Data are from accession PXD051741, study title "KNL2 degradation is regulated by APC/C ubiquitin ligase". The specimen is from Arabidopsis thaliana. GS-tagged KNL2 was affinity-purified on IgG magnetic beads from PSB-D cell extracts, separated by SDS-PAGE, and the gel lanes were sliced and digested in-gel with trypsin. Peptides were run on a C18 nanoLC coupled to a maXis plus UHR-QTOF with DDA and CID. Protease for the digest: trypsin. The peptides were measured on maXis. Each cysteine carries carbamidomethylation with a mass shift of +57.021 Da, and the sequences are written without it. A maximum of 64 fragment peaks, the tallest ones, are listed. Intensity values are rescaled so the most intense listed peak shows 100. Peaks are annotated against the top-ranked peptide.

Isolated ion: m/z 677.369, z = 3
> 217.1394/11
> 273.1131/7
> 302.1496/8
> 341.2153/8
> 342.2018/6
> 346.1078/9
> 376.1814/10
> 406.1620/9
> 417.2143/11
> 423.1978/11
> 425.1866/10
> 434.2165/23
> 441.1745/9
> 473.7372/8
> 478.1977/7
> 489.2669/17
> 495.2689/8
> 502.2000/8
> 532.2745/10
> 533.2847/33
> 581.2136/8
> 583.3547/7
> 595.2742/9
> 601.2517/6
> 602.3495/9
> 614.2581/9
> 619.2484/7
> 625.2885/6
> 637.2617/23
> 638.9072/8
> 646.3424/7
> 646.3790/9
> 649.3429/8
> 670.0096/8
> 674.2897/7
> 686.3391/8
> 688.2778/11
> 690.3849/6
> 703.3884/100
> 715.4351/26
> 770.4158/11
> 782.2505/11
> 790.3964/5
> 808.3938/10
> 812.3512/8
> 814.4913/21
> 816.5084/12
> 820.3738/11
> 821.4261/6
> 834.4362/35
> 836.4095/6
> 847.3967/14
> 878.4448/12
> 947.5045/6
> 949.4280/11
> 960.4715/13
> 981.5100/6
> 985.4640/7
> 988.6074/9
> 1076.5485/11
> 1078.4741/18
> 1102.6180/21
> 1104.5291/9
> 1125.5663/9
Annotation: 376.18 is y4, 489.27 is y5 +I, 602.35 is y6 +I, 715.44 is y7 +L, 814.49 is y8 +V, 637.26 is b6, 847.40 is b8 +PL, 583.35 is y11-H2O++, 619.25 is b6-H2O
Match: QSYGSNPLQQLVLIIGDGK (strong, 90%)
Formula: C90H148N24O29 | Share of listed intensity explained: 17% | Cleavages seen: 7 of 18